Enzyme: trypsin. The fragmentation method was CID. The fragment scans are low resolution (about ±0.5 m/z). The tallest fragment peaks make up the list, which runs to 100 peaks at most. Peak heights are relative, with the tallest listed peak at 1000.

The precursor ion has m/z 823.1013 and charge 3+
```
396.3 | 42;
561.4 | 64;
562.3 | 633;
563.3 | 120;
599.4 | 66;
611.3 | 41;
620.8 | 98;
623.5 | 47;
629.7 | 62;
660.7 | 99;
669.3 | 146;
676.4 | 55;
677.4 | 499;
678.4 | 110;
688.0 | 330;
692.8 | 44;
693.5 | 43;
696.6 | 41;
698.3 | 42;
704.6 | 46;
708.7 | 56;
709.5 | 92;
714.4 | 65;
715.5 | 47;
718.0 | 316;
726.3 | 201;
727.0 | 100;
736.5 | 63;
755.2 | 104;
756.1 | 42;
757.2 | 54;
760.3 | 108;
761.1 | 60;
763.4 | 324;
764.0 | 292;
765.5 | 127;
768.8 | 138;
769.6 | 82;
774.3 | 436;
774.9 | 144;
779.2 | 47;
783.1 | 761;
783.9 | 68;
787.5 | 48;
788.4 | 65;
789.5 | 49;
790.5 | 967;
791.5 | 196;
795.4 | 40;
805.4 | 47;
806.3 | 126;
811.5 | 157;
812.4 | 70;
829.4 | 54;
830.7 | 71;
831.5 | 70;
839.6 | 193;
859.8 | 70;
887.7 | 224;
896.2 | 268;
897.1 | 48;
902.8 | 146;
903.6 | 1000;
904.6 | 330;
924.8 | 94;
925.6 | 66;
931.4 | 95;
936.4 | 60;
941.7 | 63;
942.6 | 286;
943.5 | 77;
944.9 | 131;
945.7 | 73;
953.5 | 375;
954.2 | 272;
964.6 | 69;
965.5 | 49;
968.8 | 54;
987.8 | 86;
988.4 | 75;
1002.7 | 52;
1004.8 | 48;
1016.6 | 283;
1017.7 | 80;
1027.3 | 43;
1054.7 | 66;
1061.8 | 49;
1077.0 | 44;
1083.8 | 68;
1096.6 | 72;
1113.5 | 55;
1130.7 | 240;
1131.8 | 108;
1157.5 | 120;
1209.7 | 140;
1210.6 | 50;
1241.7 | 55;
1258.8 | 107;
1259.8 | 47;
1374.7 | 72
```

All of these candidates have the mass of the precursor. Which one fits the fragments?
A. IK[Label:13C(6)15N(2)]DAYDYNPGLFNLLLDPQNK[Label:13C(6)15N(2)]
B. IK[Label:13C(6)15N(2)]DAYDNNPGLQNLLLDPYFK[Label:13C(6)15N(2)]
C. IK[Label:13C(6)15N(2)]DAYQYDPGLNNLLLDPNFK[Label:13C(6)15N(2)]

B = IK[Label:13C(6)15N(2)]DAYDNNPGLQNLLLDPYFK[Label:13C(6)15N(2)].

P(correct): 99%
Annotation: y7 = 903.6; y6 = 790.5; b14++ = 783.1; y4 = 562.3; y5 = 677.4; b17++ = 953.5; y7 M+1 = 904.6; y13++ = 763.4; b8 = 942.6; y8 = 1016.6; b16++ = 896.2; y9 = 1130.7; y6 M+1 = 791.5; b15++ = 839.6; y14-H2O++ or b7-NH3 = 811.5; b12++ = 669.3; b11 = 1209.7; b20++ = 1157.5; y4 M+1 = 563.3; y5 M+1 = 678.4; y9 M+1 = 1131.8; y10 = 1258.8; y8 M+1 = 1017.7; b8 M+1 = 943.5; b10 = 1096.6; b5 = 599.4; b6 = 714.4; b11 M+1 = 1210.6; y10 M+1 = 1259.8